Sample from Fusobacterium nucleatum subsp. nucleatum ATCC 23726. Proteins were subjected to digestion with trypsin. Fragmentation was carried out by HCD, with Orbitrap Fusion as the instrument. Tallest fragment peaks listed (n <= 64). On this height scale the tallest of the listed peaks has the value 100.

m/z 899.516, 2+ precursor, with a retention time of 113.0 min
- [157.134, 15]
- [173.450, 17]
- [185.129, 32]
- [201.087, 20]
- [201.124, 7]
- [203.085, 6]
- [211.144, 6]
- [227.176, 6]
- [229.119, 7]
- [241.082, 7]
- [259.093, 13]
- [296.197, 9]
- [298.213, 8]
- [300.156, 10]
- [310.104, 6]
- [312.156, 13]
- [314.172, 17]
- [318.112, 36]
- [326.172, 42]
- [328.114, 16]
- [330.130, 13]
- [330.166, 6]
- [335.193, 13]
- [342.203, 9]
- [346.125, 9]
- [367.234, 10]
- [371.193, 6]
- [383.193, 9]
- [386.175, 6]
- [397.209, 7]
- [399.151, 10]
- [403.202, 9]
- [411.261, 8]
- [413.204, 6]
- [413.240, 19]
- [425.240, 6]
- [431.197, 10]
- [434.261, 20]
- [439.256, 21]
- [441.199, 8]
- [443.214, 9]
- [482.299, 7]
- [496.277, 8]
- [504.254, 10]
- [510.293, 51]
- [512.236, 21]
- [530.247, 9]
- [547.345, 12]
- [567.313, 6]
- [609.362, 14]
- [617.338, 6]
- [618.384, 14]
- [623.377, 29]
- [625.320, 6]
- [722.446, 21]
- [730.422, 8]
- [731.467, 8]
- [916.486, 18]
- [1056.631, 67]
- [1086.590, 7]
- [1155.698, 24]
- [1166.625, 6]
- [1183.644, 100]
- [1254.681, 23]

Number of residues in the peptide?
It has 17 residues.

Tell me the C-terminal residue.
Lysine, K.

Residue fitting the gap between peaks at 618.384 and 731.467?
The difference is 113.083, which corresponds to leucine or isoleucine (L/I), residue mass 113.084.

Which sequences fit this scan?
LAEESIVPLDIAIVSTK
Estimated confidence: 99%

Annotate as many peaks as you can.
335.193,y3 +STK
434.261,y4 +V
547.345,y5 +I
618.384,y6 +A
731.467,y7 +I
1056.631,y10 +PLD
1155.698,y11 +V
185.129,b2 +LA
314.172,b3 +E
443.214,b4 +E
530.247,b5 +S
512.236,b5-H2O
625.320,b6-H2O
157.134,a2
298.213,int IAI
300.156,int DIA
312.156,int ESI-H2O
326.172,int PLD
328.114,int EES-H2O
330.130,int AEE
330.166,int ESI
342.203,int LDI
346.125,int EES
413.240,int LDIA
425.240,int VPLD
439.256,int PLDI
510.293,int PLDIA
623.377,int PLDIAI
Likely co-fragmented peptide: AMDLLAPGIGEIIGGSQR [z=2] - b2 203.085, b3 318.112, b4 431.197, y5 504.254, y6 617.338, y7 730.422, y9 916.486, y11 1086.590, y12 1183.644, y13 1254.681